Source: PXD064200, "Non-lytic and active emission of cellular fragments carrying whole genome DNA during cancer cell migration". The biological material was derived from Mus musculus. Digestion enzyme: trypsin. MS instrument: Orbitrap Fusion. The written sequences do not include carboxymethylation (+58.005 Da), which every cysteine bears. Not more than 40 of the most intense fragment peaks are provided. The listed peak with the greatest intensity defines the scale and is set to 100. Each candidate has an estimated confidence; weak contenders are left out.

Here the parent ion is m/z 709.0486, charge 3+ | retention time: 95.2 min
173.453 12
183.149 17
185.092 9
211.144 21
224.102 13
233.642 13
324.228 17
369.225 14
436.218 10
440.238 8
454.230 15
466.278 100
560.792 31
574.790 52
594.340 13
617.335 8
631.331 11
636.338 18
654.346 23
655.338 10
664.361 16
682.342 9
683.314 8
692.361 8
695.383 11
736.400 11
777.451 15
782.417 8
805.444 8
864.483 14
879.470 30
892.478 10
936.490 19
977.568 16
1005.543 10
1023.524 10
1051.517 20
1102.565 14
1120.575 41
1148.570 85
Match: unknown